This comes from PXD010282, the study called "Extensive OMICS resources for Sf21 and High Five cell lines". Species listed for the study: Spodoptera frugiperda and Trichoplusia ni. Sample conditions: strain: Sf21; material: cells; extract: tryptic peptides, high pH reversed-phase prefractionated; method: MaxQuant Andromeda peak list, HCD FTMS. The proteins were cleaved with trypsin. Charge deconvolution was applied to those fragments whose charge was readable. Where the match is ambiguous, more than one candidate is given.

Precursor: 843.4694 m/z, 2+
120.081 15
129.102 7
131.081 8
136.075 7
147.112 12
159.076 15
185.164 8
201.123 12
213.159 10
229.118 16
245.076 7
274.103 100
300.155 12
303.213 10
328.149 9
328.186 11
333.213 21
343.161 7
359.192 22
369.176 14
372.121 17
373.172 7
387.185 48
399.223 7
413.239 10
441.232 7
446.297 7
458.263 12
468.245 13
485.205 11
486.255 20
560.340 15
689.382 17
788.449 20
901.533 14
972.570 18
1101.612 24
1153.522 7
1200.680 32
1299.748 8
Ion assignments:
* 129.102 = y1-H2O
* 131.081 = a2
* 147.112 = y1
* 159.076 = b2
* 185.164 = int(LV-CO)
* 201.123 = int(IS)
* 213.159 = int(LV)
* 229.118 = int(DL)
* 274.103 = b3
* 300.155 = int(ADL)
* 328.186 = int(DLV)
* 333.213 = y3
* 343.161 = int(VEN)
* 359.192 = a4
* 369.176 = b4-H2O
* 387.185 = b4
* 399.223 = int(ADLV)
* 413.239 = int(VEAI)
* 446.297 = y4
* 458.263 = a5
* 468.245 = b5-H2O
* 486.255 = b5
* 560.340 = y5
* 689.382 = y6
* 788.449 = y7
* 901.533 = y8
* 972.570 = y9
* 1101.612 = y10
* 1200.680 = y11
* 1299.748 = y12
Sequence: SADLVVEAIVENISVK
Match probability: 0.99
Molecular formula: C74H128N18O26
Bonds covered: 13 of 15
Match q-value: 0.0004
Measured neutral mass: 1684.924 Da